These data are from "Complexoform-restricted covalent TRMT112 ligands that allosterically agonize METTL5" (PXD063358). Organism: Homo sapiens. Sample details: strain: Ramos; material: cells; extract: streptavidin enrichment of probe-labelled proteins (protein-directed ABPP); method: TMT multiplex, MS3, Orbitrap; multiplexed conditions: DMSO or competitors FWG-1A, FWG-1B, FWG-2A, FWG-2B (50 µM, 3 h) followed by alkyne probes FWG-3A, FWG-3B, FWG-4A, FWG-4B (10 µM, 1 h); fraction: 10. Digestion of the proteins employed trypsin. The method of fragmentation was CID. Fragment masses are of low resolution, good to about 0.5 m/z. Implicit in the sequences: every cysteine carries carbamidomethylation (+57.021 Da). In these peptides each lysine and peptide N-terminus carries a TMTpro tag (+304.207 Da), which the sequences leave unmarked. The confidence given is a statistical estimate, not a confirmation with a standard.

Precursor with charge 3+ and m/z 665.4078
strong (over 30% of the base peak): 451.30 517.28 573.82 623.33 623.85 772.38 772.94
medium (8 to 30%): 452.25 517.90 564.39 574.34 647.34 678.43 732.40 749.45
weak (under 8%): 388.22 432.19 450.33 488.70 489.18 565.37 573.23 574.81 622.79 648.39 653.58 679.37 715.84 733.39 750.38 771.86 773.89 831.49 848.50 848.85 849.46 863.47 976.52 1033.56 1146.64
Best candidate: GSSIDVLGIVANLK
Probability: 99%
Precursor error: -2.7 ppm | Matched intensity: 71% | Backbone bonds with an ion: 8 of 13 | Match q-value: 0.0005 | Protein match: Beta/gamma crystallin domain-containing protein 1 (CRYBG1, Q9Y4K1) | Organism: Homo sapiens | Observed mass: 1993.202 Da
Peak annotations: 451.30 (y1); 564.39 (y2); 678.43 (y3); 749.45 (y4); 848.50 (y5); 863.47 (b6); 976.52 (b7); 488.70 (b7++); 1033.56 (b8); 517.28 (b8++); 1146.64 (b9); 573.82 (b9++); 623.33 (b10++); 715.84 (b12++); 772.38 (b13++); 732.40 (y4-NH3); 831.49 (y5-NH3); 452.25 (y1 13C); 565.37 (y2 13C); 679.37 (y3 13C); 733.39 (y4-NH3 13C); 750.38 (y4 13C)